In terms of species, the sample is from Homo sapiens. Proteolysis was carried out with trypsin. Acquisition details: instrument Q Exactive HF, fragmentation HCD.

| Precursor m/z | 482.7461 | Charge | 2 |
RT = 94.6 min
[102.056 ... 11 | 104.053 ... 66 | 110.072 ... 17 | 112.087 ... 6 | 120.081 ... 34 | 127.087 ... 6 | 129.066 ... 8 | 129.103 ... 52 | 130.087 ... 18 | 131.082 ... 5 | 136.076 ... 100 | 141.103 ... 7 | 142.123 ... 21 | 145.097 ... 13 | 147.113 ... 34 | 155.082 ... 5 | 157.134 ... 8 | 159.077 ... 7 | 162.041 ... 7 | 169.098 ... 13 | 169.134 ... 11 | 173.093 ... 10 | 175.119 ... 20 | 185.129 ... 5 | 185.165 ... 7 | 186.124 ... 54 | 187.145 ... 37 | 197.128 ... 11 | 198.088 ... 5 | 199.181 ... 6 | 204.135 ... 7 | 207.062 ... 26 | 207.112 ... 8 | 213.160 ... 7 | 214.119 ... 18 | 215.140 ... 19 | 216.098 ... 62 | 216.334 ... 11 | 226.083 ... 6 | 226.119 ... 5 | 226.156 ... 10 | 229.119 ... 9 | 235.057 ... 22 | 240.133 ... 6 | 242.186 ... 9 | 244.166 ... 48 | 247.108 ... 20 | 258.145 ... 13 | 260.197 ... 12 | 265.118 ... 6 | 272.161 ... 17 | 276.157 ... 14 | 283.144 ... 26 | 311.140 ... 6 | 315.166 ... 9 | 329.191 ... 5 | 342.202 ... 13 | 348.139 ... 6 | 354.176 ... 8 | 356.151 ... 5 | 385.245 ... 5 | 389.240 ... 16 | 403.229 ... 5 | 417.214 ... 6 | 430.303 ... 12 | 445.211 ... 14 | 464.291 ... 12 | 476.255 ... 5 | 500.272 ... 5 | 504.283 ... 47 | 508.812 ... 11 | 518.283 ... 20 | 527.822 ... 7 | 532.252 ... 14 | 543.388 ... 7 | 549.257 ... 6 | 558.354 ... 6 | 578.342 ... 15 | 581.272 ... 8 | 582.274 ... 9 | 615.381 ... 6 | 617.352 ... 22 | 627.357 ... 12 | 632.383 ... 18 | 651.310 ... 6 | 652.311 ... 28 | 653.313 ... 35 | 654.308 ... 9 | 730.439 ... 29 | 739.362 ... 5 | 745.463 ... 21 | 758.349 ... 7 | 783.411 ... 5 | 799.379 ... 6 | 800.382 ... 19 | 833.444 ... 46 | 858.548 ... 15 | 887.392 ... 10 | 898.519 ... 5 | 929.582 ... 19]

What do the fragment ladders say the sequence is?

For precursor m/z 482.7461 and charge 2+: neutral mass 963.478 Da.

Starting from water plus a proton (19.018), the y series reads from the C-terminus:
y1 147.113: +128.095 = K
y2 276.157: +129.044 = E
y3 389.240: +113.083 = L/I
y4 518.283: +129.043 = E
y5 617.352: +99.069 = V
y6 730.439: +113.087 = L/I
y7 833.444: +103.005 = C
The gap from the last y ion to the whole peptide (MH+) is 131.04, which corresponds to M

Beginning at a proton (1.007), read the b ions from the N-terminus:
b2 235.057: +234.050 = perhaps M(+15.99) + S (order unknown)
b3 348.139: +113.082 = L/I

The peptide MCLVEIEK is the match, with a theoretical mass of 963.477 Da. Caveat: nothing in these steps tells L from I.

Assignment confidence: very strong
Peak labels:
imm. E	102.056
imm. M	104.053
y1-18	129.103
y1-17	130.087
y1	147.113
a2	207.062
b2	235.057
y2-18	258.145
y2	276.157
internal-LVE	342.202
b3	348.139
y3	389.240
internal-CLVE	445.211
y4-18	500.272
y4	518.283
y5	617.352
y6	730.439
y7	833.444